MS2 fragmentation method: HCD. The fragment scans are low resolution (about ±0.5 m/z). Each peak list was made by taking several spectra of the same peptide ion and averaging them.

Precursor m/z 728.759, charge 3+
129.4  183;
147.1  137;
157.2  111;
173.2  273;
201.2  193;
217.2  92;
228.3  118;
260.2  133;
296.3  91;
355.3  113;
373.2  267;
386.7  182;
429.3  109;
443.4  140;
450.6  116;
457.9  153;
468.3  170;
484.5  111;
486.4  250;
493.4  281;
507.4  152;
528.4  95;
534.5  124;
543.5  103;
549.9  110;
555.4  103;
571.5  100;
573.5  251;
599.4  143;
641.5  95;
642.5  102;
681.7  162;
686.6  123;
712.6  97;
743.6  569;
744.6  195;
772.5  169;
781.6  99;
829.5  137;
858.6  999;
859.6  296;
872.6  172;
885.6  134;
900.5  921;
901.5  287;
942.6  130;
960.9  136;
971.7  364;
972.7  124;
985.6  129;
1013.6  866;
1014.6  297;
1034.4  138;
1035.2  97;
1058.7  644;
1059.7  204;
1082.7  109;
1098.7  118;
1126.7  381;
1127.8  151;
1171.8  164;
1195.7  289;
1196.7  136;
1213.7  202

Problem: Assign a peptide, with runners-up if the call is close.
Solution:
1. AGPFLREEILSLDGLSLLLK	firm, 99%

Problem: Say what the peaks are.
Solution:
| m/z | ion |
|---|---|
| 147.1 | y1 |
| 260.2 | y2 |
| 355.3 | b4-H2O or y3-H2O |
| 373.2 | b4 |
| 468.3 | b5-H2O |
| 486.4 | b5 or y4 |
| 507.4 | b9++ |
| 573.5 | y5 |
| 642.5 | b6 |
| 686.6 | y6 |
| 712.6 | b13-H2O++ |
| 743.6 | y7 |
| 744.6 | y7 iso1 |
| 858.6 | y8 |
| 859.6 | y8 iso1 |
| 872.6 | a8 |
| 900.5 | b8 |
| 901.5 | b8 iso1 |
| 971.7 | y9 |
| 972.7 | y9 iso1 |
| 985.6 | a9 |
| 1013.6 | b9 |
| 1014.6 | b9 iso1 |
| 1058.7 | y10 |
| 1059.7 | y10 iso1 |
| 1126.7 | b10 |
| 1127.8 | b10 iso1 |
| 1171.8 | y11 |
| 1195.7 | b11-H2O |
| 1196.7 | b11-H2O iso1 |
| 1213.7 | b11 |

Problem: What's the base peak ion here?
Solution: mz=858.6; ion=y8; description=the last 8 residues (DGLSLLLK), charge 1+

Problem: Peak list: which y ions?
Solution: y1, y2, y5, y6, y7, y8, y9, y10 and y11.

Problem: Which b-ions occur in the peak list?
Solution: b4, b6, b8, b9, b10 and b11.